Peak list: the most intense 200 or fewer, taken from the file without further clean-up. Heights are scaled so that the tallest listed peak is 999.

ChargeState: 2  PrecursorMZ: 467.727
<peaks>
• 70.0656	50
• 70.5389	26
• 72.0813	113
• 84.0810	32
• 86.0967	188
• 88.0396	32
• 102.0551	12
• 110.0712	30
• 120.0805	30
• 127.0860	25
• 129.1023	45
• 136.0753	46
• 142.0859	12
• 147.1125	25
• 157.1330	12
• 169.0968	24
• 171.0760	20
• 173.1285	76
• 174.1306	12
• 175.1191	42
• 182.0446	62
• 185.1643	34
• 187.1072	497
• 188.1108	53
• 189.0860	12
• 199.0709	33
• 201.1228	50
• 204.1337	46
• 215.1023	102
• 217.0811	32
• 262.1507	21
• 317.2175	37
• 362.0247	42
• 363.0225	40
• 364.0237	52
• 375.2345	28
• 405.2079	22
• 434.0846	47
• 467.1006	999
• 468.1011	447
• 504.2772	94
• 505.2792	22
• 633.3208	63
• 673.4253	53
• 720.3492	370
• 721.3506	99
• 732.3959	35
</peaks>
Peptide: DVSEELSR
Chance of being right: 0.99
Modified residues: none | Chemical formula: C37H63N11O17 | Monoisotopic mass: 933.4403 Da | Matched intensity: 46% | Species: Homo sapiens
Assignments: y1 = 175.1191, y2 = 262.1507, y3 = 375.2345, y4 = 504.2772, y5 = 633.3208, y6 = 720.3492, b2 = 215.1023, a1 = 88.0396, a2 = 187.1072, LS-CO internal = 173.1285, SE-CO internal = 189.0860, SE-H2O internal = 199.0709, LS internal = 201.1228, SE internal = 217.0811, Imm-V = 72.0813, Imm-L/I = 86.0967, Imm-E = 102.0551, LS-CO internal iso1 = 174.1306, a2 iso1 = 188.1108, y4 iso1 = 505.2792, y6 iso1 = 721.3506

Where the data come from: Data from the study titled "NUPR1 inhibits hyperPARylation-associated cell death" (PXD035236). Sample source (organism): Homo sapiens. Experimental condition: strain: MiaPaCa-2; material: cell lysate immunoprecipitate; treatment: control (complete DMEM); time: 24 h; extract: anti-GFP immunoprecipitation (GFP-Trap). Proteolytic enzyme: trypsin. Acquired on Q Exactive Plus with HCD.